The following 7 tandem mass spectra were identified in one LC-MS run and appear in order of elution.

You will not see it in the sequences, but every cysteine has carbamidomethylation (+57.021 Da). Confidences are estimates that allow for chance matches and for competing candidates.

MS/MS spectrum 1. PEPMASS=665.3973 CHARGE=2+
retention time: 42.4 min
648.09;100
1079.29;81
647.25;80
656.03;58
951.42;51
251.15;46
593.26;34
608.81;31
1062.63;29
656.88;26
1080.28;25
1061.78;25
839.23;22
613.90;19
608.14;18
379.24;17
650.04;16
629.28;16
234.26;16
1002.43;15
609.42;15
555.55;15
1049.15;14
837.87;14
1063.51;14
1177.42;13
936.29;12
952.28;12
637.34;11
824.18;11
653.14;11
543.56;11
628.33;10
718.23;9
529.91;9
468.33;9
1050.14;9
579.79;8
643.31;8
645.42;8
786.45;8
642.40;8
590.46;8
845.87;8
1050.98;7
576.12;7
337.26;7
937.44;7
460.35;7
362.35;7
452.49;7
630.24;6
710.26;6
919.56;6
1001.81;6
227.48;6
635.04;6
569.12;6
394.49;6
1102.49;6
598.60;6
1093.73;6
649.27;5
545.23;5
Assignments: {"b2": 251.15, "b3": 379.24, "b5-NH3": 576.12, "y5-H2O": 590.46, "b5": 593.26, "y5": 608.14, "y10(2+)": 608.81, "precursor-H2O(2+)": 656.03, "b8-NH3": 919.56, "b8": 936.29, "b8+i": 937.44, "y8": 951.42, "y8+i": 952.28, "y9": 1079.29, "y9+i": 1080.28, "b10": 1177.42}
Best candidate: LHQLTETLIQK[+6.0201] - 0.99
Backbone bonds with an ion: 7 of 10 | Observed mass: 1328.780 Da | Order not fixed by the main ion series: L4-T5, T7-L8, I9-Q10

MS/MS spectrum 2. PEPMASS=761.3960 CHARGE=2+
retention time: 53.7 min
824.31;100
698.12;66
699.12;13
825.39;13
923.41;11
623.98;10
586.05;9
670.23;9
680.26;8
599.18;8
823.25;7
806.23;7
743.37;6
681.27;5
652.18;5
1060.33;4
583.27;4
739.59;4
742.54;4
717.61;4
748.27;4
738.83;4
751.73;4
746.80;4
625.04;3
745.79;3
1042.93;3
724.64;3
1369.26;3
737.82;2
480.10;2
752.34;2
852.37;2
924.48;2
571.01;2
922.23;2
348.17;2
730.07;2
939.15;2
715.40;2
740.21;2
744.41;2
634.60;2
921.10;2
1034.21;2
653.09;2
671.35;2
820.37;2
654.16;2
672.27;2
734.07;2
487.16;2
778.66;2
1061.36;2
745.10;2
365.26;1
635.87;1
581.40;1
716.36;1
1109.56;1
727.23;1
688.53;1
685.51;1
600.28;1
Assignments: {"a5": 571.01, "y5": 583.27, "y11-H2O(2+) or y11-NH3(2+)": 586.05, "b5": 599.18, "b5+i": 600.28, "y6": 670.23, "y6+i": 671.35, "b6-H2O": 680.26, "b6": 698.12, "b6+i": 699.12, "precursor-H2O(2+)": 752.34, "y8-H2O": 806.23, "y8": 824.31, "y8+i": 825.39, "b8": 852.37, "b9-NH3": 922.23, "y9": 923.41, "y9+i": 924.48, "b9": 939.15, "y10": 1060.33, "y10+i": 1061.36}
Best candidate: FADQHVPGSPFSVK[+6.0201] - 0.99
Backbone bonds with an ion: 5 of 13 | Observed mass: 1520.777 Da | Order not fixed by the main ion series: F1-Q4, P7-G8, P10-K14

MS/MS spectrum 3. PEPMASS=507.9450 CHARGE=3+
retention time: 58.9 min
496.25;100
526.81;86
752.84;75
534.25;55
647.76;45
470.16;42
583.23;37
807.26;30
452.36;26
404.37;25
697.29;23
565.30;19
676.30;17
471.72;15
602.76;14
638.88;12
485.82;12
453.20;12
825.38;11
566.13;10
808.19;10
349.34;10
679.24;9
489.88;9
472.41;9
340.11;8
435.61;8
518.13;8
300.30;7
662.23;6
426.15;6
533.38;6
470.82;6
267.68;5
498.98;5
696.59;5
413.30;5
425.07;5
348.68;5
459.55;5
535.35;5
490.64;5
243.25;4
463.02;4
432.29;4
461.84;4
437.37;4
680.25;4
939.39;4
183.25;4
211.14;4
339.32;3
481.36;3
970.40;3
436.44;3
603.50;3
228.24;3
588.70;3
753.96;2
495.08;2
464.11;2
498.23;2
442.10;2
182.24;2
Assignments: {"b6(2+) or y5(2+)": 349.34, "b7-H2O(2+) or y6-H2O(2+)": 404.37, "b4 or y7(2+)": 470.16, "b8-H2O(2+)": 485.82, "y8(2+)": 526.81, "y4": 534.25, "y4+i": 535.35, "b5-H2O": 565.30, "b5 or y9(2+)": 583.23, "b10-H2O(2+)": 602.76, "y10-H2O(2+)": 638.88, "y10(2+)": 647.76, "b11-H2O(2+)": 676.30, "y5-H2O": 679.24, "y5 or b6": 697.29, "y6 or b7": 825.38, "y7": 939.39, "b8-H2O": 970.40}
Best candidate: QVEILNQYPHFK[+6.0201] - 0.99
Backbone bonds with an ion: 4 of 11 | Observed mass: 1520.813 Da | Order not fixed by the main ion series: Q1-V2, E3-I4, N6-Y8, P9-K12

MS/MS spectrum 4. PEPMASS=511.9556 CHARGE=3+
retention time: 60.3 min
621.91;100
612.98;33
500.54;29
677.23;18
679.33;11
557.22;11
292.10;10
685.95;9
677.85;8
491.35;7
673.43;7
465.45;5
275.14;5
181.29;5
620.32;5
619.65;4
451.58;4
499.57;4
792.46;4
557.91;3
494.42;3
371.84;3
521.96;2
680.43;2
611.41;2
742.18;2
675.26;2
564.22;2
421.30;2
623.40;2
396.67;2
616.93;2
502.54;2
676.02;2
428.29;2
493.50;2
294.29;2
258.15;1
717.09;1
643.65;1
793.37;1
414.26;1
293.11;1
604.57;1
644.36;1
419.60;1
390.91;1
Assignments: {"y1": 181.29, "b2-NH3": 275.14, "b2": 292.10, "y8(2+)": 465.45, "b9-H2O(2+)": 491.35, "b9(2+)": 500.54, "y9(2+)": 521.96, "y10(2+)": 557.22, "b10(2+)": 564.22, "y11-H2O(2+)": 612.98, "y11(2+)": 621.91, "b12(2+)": 677.85, "y6": 679.33, "y6+i": 680.43, "y12(2+)": 685.95, "b6": 742.18, "y7": 792.46, "y7+i": 793.37}
Best candidate: YQEALHLGSQLLR[+6.0201] - 0.99
Backbone bonds with an ion: 10 of 12 | Observed mass: 1532.845 Da | Order not fixed by the main ion series: G8-S9

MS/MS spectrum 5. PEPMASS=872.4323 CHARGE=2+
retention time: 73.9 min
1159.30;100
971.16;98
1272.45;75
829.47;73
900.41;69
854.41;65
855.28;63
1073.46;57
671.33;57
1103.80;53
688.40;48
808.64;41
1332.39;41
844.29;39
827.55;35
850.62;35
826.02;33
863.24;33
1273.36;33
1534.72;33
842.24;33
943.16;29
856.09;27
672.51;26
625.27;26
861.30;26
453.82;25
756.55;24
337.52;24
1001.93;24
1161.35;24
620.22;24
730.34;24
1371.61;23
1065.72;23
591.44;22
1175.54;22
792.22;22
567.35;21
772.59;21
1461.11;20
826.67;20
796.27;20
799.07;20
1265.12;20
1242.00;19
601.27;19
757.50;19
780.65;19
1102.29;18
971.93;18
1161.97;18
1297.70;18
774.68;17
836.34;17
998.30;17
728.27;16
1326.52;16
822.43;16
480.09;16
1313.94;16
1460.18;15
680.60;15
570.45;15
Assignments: {"b6-H2O": 567.35, "y5": 671.33, "y5+i": 672.51, "y6": 799.07, "b9": 844.29, "precursor-H2O(2+)": 863.24, "y7": 900.41, "y8": 971.16, "b11": 1073.46, "y9": 1102.29, "y10": 1159.30, "y11": 1272.45, "y11+i": 1273.36, "b13": 1332.39, "y12": 1371.61}
Best candidate: VGDTVLGMATQCVQMK[+6.0201] - 0.99
Backbone bonds with an ion: 9 of 15 | Observed mass: 1742.850 Da | Order not fixed by the main ion series: V1-T4, C12-V13, Q14-K16

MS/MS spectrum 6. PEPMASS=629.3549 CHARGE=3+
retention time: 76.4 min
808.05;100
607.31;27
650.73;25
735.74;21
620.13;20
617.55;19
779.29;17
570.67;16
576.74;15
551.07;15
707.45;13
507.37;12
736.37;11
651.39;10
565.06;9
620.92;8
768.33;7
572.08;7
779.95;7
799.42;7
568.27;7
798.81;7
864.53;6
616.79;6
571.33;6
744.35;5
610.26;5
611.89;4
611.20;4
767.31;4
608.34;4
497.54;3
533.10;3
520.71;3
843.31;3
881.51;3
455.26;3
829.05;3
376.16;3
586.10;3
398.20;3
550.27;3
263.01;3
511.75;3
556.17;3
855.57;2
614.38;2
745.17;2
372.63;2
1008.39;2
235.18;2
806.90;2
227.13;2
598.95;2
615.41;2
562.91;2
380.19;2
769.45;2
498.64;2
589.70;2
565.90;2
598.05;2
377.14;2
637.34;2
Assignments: {"b5-H2O": 398.20, "b6-H2O": 455.26, "y9(2+)": 507.37, "y10(2+)": 551.07, "b7-H2O": 568.27, "y17(3+)": 576.74, "y5": 607.31, "y5+i": 608.34, "y12(2+)": 650.73, "y13(2+)": 707.45, "y14(2+)": 735.74, "y15(2+)": 779.29, "y16(2+)": 808.05, "y17(2+)": 864.53}
Best candidate: TGIGSGLSLSGIVHPELSR[+6.0201] - 0.99
Backbone bonds with an ion: 9 of 18 | Observed mass: 1885.043 Da | Order not fixed by the main ion series: T1-G2, S8-L9, G11-H14, P15-R19

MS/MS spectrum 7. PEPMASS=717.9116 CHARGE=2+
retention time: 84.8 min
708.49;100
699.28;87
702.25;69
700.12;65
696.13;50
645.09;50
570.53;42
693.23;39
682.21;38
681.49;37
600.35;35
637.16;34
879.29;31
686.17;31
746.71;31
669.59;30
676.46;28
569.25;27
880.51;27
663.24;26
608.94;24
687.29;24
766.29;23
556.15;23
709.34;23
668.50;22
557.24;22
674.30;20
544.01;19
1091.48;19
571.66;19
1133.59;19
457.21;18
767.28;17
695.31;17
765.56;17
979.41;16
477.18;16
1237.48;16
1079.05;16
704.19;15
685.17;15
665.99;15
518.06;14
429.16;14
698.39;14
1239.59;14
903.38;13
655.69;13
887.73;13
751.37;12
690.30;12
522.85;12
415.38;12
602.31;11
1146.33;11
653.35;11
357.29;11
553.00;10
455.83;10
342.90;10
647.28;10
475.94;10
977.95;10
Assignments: {"a4": 429.16, "b4": 457.21, "y4": 477.18, "b5": 556.15, "y5": 637.16, "y11(2+)": 668.50, "precursor-H2O(2+)": 708.49, "y6": 766.29, "y7": 879.29, "y9": 1091.48}
Best candidate: VPFLVLECPNLK[+6.0201] - 0.99
Backbone bonds with an ion: 7 of 11 | Observed mass: 1433.809 Da | Order not fixed by the main ion series: P2-F3, P9-K12

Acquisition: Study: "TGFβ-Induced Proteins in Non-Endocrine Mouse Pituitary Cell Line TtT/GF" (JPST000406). Organism of origin: Mus musculus. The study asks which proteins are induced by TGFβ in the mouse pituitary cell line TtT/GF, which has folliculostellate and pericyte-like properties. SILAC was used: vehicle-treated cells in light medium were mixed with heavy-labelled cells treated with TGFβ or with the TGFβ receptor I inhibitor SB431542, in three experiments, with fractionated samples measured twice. Conditions of this sample: strain: TtT/GF; material: cultured cells; silac mix: vehicle (light) and SB431542 TGFβ receptor I inhibitor (heavy); fraction: fraction 14. The protein sample was treated with trypsin for digestion. Acquired on LTQ Orbitrap. MS2 resolution: low (0.5 m/z tolerance).